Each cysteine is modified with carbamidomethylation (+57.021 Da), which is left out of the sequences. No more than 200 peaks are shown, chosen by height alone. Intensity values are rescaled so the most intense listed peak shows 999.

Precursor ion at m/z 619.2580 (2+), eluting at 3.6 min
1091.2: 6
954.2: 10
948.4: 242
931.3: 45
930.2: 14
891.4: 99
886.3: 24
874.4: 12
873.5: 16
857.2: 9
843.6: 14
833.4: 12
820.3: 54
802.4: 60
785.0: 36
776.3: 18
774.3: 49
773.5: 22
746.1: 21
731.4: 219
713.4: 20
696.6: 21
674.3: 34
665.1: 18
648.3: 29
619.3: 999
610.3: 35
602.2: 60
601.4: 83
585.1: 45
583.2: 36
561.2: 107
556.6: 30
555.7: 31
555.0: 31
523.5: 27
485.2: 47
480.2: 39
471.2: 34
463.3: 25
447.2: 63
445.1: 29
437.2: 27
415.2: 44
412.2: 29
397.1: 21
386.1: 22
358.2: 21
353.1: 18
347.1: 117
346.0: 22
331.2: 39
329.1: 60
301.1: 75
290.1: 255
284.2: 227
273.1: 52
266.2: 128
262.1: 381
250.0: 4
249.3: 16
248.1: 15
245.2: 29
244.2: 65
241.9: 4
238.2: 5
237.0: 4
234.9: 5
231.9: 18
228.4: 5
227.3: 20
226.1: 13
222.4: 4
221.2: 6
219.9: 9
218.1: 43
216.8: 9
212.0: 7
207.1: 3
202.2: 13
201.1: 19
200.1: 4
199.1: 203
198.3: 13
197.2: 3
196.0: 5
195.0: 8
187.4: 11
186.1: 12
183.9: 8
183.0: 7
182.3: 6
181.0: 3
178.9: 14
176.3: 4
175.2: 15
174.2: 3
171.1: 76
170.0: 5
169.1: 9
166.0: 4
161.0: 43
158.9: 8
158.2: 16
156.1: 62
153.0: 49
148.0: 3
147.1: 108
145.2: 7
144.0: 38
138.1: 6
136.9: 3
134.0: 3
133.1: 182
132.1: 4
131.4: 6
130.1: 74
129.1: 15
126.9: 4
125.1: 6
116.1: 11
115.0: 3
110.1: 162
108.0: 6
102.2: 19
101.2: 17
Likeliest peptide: CEGCGLNYHK (confident, 99%)
Modifications: only the fixed ones
Calculated monoisotopic mass: 1236.5016 Da
Error: -0.1 ppm
Explained intensity: 43%
Bond coverage: 8 of 9
Neutral mass: 1236.501 Da
Order taken from the database: C1-E2
Annotated peaks:
imm. H 110.1
y1-H2O 129.1
y1-NH3 130.1
a1 133.1
y1 147.1
a2 262.1
y2-H2O 266.2
y2 284.2
b2 290.1
b3-H2O 329.1
b3 347.1
y3 447.2
y4 561.2
precursor-H2O^2 610.3
y5 674.3
y6-H2O 713.4
y6 731.4
b7-NH3 774.3
y7 891.4
y8 948.4

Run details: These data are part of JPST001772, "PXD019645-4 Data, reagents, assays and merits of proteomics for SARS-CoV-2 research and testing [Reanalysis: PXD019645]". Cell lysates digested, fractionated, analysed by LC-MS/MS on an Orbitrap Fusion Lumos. Digested with trypsin. Analysis was carried out on Orbitrap Fusion Lumos. Fragment masses are of low resolution, good to about 0.5 m/z.